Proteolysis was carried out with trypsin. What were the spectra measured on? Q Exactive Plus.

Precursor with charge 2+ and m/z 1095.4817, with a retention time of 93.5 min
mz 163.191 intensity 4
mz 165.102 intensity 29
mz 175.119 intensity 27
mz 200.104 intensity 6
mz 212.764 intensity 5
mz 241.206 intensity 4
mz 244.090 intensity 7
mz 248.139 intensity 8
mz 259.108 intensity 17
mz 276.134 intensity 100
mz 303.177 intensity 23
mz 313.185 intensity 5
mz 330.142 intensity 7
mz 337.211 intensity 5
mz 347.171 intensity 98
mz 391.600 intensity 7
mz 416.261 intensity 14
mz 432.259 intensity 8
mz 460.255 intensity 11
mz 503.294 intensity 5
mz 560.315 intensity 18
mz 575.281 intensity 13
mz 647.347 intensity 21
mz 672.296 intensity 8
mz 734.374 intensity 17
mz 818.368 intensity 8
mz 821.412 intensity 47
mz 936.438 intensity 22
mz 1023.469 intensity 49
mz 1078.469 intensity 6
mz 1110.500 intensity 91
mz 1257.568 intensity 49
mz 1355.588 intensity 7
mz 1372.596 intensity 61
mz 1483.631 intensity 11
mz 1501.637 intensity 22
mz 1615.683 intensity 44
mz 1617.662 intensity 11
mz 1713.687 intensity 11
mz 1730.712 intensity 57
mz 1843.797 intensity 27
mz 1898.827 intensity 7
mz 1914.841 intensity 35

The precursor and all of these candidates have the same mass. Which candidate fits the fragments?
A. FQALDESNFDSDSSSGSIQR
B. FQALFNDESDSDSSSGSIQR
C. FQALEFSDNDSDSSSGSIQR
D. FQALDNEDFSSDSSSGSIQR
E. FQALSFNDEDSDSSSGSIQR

Best fit: D

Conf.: high, 99%
Matched peaks: 175.119: y1; 303.177: y2; 416.261: y3; 503.294: y4; 560.315: y5; 647.347: y6; 734.374: y7; 821.412: y8; 936.438: y9; 1023.469: y10; 1110.500: y11; 1257.568: y12; 1372.596: y13; 1501.637: y14; 1615.683: y15; 1730.712: y16; 1843.797: y17; 1914.841: y18; 276.134: b2; 347.171: b3; 460.255: b4; 575.281: b5; 818.368: b7; 1483.631: y14-H2O; 1713.687: y16-NH3; 259.108: b2-NH3; 330.142: b3-NH3; 672.296: b6-NH3; 248.139: a2; 432.259: a4; 200.104: internal QA; 313.185: internal QAL